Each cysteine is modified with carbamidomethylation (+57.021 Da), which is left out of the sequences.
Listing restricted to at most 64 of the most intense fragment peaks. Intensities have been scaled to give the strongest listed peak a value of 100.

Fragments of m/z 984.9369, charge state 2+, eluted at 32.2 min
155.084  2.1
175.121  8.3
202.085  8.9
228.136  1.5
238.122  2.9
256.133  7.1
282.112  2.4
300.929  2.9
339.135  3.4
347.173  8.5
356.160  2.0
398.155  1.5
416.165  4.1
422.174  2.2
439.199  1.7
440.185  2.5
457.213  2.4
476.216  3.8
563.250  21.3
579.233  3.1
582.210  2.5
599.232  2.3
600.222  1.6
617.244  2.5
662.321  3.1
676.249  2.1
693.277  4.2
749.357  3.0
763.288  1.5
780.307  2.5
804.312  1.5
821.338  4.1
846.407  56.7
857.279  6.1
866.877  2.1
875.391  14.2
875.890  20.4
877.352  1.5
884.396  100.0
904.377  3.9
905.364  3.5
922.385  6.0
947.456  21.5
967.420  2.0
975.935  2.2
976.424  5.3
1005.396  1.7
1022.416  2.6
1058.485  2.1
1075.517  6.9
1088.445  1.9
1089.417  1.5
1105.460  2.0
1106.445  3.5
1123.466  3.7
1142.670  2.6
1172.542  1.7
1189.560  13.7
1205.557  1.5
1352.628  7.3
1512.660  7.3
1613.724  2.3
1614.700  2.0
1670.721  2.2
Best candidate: SNPGTCYNQTPSVSEGDR, high, 99%
Mods: only the fixed ones | Formula: C78H121N25O33S | Calculated monoisotopic mass: 1967.8279 Da | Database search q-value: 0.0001 | Source protein: DNA-directed RNA polymerase subunit beta (rpoB, A0A1D2JV75) | Position in protein: 716-733 | Organism: Brochothrix thermosphacta | Measured neutral mass: 1967.859 Da
Labelled peaks: {"155.08": "int PG", "175.12": "y1", "202.09": "b2", "238.12": "int PGT-H2O", "256.13": "int PGT", "282.11": "b3-NH3", "339.14": "b4-NH3", "347.17": "y3", "356.16": "b4", "416.17": "int PGTC", "439.20": "b5-H2O", "440.19": "b5-NH3", "457.21": "b5", "476.22": "y4", "563.25": "y5", "579.23": "int PGTCY", "599.23": "b6-H2O", "600.22": "b6-NH3", "617.24": "b6", "662.32": "y6", "693.28": "int PGTCYN", "749.36": "y7", "763.29": "b7-NH3", "780.31": "b7", "846.41": "y8", "875.39": "y16-H2O 2+", "875.89": "y16-NH3 2+", "884.40": "y16 2+", "947.46": "y9", "975.94": "precursor-H2O 2+", "976.42": "precursor-NH3 2+", "1005.40": "b9-NH3", "1022.42": "b9", "1058.49": "y10-NH3", "1075.52": "y10", "1105.46": "b10-H2O", "1106.45": "b10-NH3", "1123.47": "b10", "1172.54": "y11-NH3", "1189.56": "y11", "1352.63": "y12", "1512.66": "y13", "1670.72": "y15"}

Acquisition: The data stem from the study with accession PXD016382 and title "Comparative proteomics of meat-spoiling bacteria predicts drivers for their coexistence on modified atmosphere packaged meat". Sample conditions: material: bacterial cells; medium: meat simulation medium; time: exponential growth phase. Digest: trypsin. Acquisition details: instrument Q Exactive HF-X, fragmentation HCD.